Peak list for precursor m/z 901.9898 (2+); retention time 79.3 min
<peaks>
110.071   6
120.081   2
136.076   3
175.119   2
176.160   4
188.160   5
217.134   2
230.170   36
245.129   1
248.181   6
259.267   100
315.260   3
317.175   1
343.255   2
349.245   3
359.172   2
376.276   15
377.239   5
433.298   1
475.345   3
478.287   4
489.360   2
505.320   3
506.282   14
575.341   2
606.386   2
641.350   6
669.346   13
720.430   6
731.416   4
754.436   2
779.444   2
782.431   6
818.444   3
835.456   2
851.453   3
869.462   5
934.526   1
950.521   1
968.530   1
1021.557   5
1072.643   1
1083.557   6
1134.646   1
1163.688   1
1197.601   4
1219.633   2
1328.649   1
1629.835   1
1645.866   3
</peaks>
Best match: [TMT6plex]-FEYISVDNMVK[TMT6plex]
Chance of being right: 0.99
Lower-ranked matches: n/a
Mods: a TMT 6/10/11-plex tag on the N-terminus and a TMT 6/10/11-plex tag on K11 | Formula: C77[13C]8H133N15[15N]2O23S | Precursor mass error: -2.2 ppm | Backbone bonds with an ion: 10 of 10 | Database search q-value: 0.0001 | Measured neutral mass: 1801.965 Da
Fragment ions: 120.081: immonium F, 136.076: immonium Y, 230.170: tag ion, 349.245: a1, 376.276: y1, 377.239: b1, 475.345: y2, 478.287: a2, 506.282: b2, 606.386: y3, 641.350: a3, 669.346: b3, 720.430: y4, 754.436: a4, 782.431: b4, 835.456: y5, 851.453: b5-18, 869.462: b5, 934.526: y6, 950.521: b6-18, 968.530: b6, 1021.557: y7, 1083.557: b7, 1134.646: y8, 1197.601: b8, 1328.649: b9

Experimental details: Material from Bacillus subtilis PY79 was analysed. Sample conditions: strain: PY79; material: mature spores; extract: high pH reversed-phase peptide fraction; fraction: 5. The peptides come from proteins digested with trypsin. Acquisition was done on Orbitrap Fusion.